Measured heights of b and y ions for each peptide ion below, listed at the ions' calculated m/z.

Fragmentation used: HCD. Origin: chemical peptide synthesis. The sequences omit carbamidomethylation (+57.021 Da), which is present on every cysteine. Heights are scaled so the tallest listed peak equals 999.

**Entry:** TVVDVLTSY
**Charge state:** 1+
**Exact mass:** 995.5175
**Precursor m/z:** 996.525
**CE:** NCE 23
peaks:
514.287;999 [b5]
627.371;909 [b6]
728.419;669 [b7]
415.219;430 [b4]
815.451;280 [b8]
483.245;150 [y4]
582.313;100 [y5]
796.409;90 [y7]
697.340;80 [y6]
370.161;70 [y3]
201.123;40 [b2]
300.192;40 [b3]
269.113;30 [y2]

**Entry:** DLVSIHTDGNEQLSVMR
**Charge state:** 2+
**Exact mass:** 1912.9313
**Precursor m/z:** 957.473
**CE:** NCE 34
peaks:
1249.584;999 [y11]
1386.643;850 [y12]
229.118;728 [b2]
1033.510;587 [y9]
1148.536;571 [y10]
328.187;438 [b3]
175.119;363 [y1]
693.825;359 [y12++]
415.219;285 [b4]
492.260;143 [y4]
1586.759;142 [y14]
733.403;120 [y6]
793.883;83 [y14++]
1499.727;83 [y13]
665.362;76 [b6]
405.228;66 [y3]
766.409;59 [b7]
1309.602;56 [b12]
605.344;55 [y5]
306.159;52 [y2]
862.445;44 [y7]

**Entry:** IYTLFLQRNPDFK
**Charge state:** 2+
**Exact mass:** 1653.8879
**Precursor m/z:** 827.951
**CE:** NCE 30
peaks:
294.181;999 [y2]
1361.721;880 [b11]
1164.616;547 [y9]
378.202;452 [b3]
689.878;404 [y11++]
1017.548;404 [y8]
277.155;380 [b2]
1378.748;333 [y11]
904.464;309 [y7]
506.261;285 [y4]
771.409;285 [y12++]
776.405;285 [y6]
147.113;262 [y1]
1149.641;262 [b9]
1277.700;190 [y10]
639.354;143 [y10++]
1508.790;119 [b12]
582.812;95 [y9++]
620.304;95 [y5]
638.355;95 [b5]
1035.599;95 [b8]
491.286;24 [b4]
681.364;24 [b11++]

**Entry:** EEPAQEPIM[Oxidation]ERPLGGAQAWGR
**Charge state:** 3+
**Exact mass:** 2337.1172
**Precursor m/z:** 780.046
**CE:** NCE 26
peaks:
827.928;999 [y15++]
892.449;464 [y16++]
1040.523;410 [y19++]
956.478;321 [y17++]
688.353;178 [y6]
991.997;143 [y18++]
259.092;71 [b2]
722.859;71 [y13++]
684.284;36 [b6]
1012.532;36 [y10]
649.342;18 [y12++]

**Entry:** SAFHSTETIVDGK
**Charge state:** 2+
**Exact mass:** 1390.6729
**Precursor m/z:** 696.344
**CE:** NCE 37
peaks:
204.134;999 [y2]
319.161;639 [y3]
418.230;350 [y4]
443.204;270 [b4]
949.484;260 [y9]
543.775;210 [y10++]
147.113;200 [y1]
530.236;190 [b5]
861.374;180 [b8]
760.326;120 [b7]
862.452;100 [y8]
159.076;80 [b2]
632.361;80 [y6]
531.314;70 [y5]
1086.543;70 [y10]
631.283;50 [b6]
974.458;50 [b9]
617.309;30 [y11++]
761.404;30 [y7]
306.145;20 [b3]
431.190;20 [b8++]
1073.526;20 [b10]
1188.553;20 [b11]

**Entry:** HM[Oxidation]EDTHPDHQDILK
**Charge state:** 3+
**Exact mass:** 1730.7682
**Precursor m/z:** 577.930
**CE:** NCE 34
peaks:
680.255;999 [b11++]
965.505;982 [y8]
147.113;681 [y1]
483.256;499 [y8++]
529.171;418 [b4]
260.197;365 [y2]
753.425;356 [y6]
767.278;247 [b6]
373.281;246 [y3]
630.219;227 [b5]
285.102;204 [b2]
736.797;186 [b12++]
490.182;150 [b8++]
868.452;150 [y7]
724.344;149 [y12++]
602.309;144 [y10++]
377.216;133 [y6++]
622.741;121 [b10++]
616.366;98 [y5]
384.142;98 [b6++]
488.308;91 [y4]
979.357;89 [b8]
558.712;83 [b9++]
797.862;79 [y13++]
434.730;58 [y7++]
414.144;41 [b3]

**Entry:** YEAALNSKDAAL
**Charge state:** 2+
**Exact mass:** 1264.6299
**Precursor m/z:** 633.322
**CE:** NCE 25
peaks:
293.113;999 [b2]
364.150;559 [b3]
973.531;509 [y10]
718.373;480 [y7]
831.457;350 [y8]
435.187;310 [b4]
132.102;250 [y1]
203.139;240 [y2]
902.494;230 [y9]
604.330;190 [y6]
532.256;180 [b10++]
567.775;180 [b11++]
1063.505;180 [b10]
1134.543;160 [b11]
548.271;140 [b5]
517.298;80 [y5]
487.269;70 [y10++]
496.738;70 [b9++]
662.314;50 [b6]
1102.574;50 [y11]
992.468;40 [b9]
416.232;30 [y8++]
551.791;30 [y11++]
749.346;30 [b7]
274.176;10 [y3]
877.441;10 [b8]

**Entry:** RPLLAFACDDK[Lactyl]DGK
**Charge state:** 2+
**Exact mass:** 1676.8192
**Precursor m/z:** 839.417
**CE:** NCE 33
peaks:
204.134;999 [y2]
1531.721;768 [b13]
319.161;591 [y3]
147.113;350 [y1]
519.277;344 [y4]
634.304;288 [y5]
698.435;240 [b6]
769.472;196 [b7]
480.329;145 [b4]
551.366;114 [b5]
749.331;84 [y6]

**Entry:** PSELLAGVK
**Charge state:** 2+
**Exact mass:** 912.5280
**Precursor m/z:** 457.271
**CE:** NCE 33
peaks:
816.483;999 [y8]
147.113;414 [y1]
374.240;336 [y4]
303.203;315 [y3]
487.324;235 [y5]
600.408;230 [y6]
729.451;225 [y7]
185.092;185 [b2]
427.219;125 [b4]
314.135;124 [b3]
246.181;77 [y2]
244.166;54 [y5++]
540.303;50 [b5]

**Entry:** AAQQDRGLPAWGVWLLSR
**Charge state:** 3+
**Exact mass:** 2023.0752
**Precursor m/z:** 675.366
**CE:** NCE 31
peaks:
674.398;999 [y5]
830.488;931 [y7]
840.432;643 [b8]
1008.522;474 [b10]
488.319;423 [y4]
1016.568;372 [y8]
375.235;305 [y3]
626.315;288 [b12++]
773.467;220 [y6]
813.449;186 [y14++]
877.478;169 [y15++]
1184.657;169 [y10]
262.151;152 [y2]
1251.623;152 [b12]
175.119;135 [y1]
1087.605;135 [y9]
592.832;119 [y10++]
469.246;102 [b9++]
727.348;102 [b7]
941.508;85 [y16++]
1350.691;85 [b13]
143.081;68 [b2]
504.765;68 [b10++]
420.720;51 [b8++]
670.327;51 [b6]
271.140;34 [b3]
337.703;34 [y5++]
508.787;34 [y8++]
755.936;34 [y13++]
768.889;34 [b14++]
937.485;34 [b9]
364.178;17 [b7++]

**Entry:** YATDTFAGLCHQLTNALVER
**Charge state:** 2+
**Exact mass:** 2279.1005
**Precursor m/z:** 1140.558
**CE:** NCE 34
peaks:
1340.674;999 [y11]
1180.643;832 [y10]
1510.779;698 [y13]
1043.584;642 [y9]
1581.817;556 [y14]
175.119;533 [y1]
802.442;486 [y7]
235.108;340 [b2]
915.526;331 [y8]
1453.758;278 [y12]
1728.885;271 [y15]
403.230;221 [y3]
701.394;210 [y6]
755.893;189 [y13++]
587.351;186 [y5]
1023.507;177 [y18++]
1365.589;169 [b12]
304.162;152 [y2]
516.314;141 [y4]
791.412;137 [y14++]
590.825;119 [y10++]
451.182;109 [b4]
864.946;104 [y15++]
336.155;102 [b3]
1829.933;87 [y16]
670.841;83 [y11++]

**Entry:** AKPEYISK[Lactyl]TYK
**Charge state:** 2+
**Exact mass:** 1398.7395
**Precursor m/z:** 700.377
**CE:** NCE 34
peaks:
1200.615;999 [y9]
974.519;797 [y7]
600.811;722 [y9++]
698.372;415 [y5]
1103.562;369 [y8]
811.456;255 [y6]
200.139;252 [b2]
147.113;124 [y1]
611.340;124 [y4]
310.176;112 [y2]
411.224;93 [y3]
664.858;38 [y10++]
589.298;36 [b5]